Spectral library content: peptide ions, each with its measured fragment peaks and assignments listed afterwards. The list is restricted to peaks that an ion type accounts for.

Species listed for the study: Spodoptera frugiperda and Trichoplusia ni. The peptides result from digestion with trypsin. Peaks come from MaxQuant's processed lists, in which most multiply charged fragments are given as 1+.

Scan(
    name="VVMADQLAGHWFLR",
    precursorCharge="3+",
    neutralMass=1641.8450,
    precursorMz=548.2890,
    mzs=np.array([171.15, 175.09, 175.12, 185.13, 199.14, 203.08, 244.09, 315.13, 318.11, 435.23, 443.73, 500.28, 555.80, 564.31, 621.35, 657.34, 714.34, 758.40, 772.41, 815.43, 886.47, 999.56, 1242.64, 1444.72]),
    intensities=np.array([7398, 576, 535, 564, 3266, 451, 707, 728, 595, 2802, 637, 548, 2182, 559, 2656, 2649, 635, 1807, 519, 7244, 9999, 4665, 3586, 7404]),
    label=["a2", "int(MA-28)", "y1", "int(LA)", "b2", "int(MA)", "int(DQ)", "int(ADQ)", "int(MAD)", "y7-17^2+", "y7^2+", "y8^2+", "y9-17^2+", "y9^2+", "y4", "y11^2+", "y12-17^2+", "y5", "y13^2+", "y6", "y7", "y8", "y10", "y12"]
)
How sure: 0.99